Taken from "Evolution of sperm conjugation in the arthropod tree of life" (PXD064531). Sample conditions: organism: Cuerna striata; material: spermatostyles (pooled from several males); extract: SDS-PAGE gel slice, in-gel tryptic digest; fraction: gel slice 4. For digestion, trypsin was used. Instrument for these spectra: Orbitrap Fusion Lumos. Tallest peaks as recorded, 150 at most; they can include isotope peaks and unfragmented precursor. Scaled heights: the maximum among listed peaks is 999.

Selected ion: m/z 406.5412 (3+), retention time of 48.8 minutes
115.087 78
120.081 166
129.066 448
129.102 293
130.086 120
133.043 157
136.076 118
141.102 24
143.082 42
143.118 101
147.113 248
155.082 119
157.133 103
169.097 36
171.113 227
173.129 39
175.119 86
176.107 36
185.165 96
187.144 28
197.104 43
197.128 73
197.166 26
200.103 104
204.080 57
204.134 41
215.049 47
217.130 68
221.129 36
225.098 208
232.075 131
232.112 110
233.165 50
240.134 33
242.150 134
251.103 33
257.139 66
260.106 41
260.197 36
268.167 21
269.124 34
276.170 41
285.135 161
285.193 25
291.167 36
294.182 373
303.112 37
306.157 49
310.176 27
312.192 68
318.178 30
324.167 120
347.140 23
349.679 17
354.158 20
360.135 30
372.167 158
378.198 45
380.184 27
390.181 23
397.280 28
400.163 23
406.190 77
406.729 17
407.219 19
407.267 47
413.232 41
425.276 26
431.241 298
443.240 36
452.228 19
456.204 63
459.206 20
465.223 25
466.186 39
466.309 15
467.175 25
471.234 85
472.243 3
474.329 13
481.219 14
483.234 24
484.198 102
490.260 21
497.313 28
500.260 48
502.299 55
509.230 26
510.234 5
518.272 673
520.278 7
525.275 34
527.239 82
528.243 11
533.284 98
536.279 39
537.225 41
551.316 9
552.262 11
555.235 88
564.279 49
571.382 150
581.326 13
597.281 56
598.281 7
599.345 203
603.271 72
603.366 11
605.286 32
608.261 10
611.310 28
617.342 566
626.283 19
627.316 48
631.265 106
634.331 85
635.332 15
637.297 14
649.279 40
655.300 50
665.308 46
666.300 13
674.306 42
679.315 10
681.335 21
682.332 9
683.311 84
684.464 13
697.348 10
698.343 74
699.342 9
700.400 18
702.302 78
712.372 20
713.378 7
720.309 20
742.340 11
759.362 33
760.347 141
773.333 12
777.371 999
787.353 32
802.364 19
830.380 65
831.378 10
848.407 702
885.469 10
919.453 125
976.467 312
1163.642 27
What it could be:
  GALGAAC(cam)VSHFK (99%)
Modifications: carbamidomethylation on C7
Precursor mass error: -0.4 ppm
Backbone bonds with an ion: 10 of 11
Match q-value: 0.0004
Observed mass: 1216.602 Da
Fragment matches:
y1 +K: 147.113
y2 +F: 294.182
y3 +H: 431.241
y4 +S: 518.272
y5 +V: 617.342
y6 +C(cam): 777.371
y7 +A: 848.407
y8 +A: 919.453
y9 +G: 976.467
b2 +GA: 129.066
b3 +L: 242.150
y1-H2O: 129.102
y1-NH3: 130.086
y2-H2O: 276.170
y3-H2O: 413.232
y4-H2O: 500.260
y6-H2O: 759.362
y6-NH3: 760.347
y6-H2O 2+: 380.184
y10-H2O 2+: 536.279
int. AA-CO: 115.087
int. AA: 143.082
int. LG-CO: 143.118
int. LG: 171.113
int. SH-CO: 197.104
int. GAA: 200.103
int. AC(cam)-CO: 204.080
int. SH: 225.098
int. AC(cam): 232.075
int. C(cam)V-CO: 232.112
int. HF-CO: 257.139
int. C(cam)V: 260.106
int. HF: 285.135
int. AAC(cam): 303.112
int. VSH-H2O: 306.157
int. VSH: 324.167
int. C(cam)VS: 347.140
int. SHF-H2O: 354.158
int. GAAC(cam): 360.135
int. SHF: 372.167
int. VSHF: 471.234
int. C(cam)VSH: 484.198
Imm-F: 120.081
Imm-C(cam): 133.043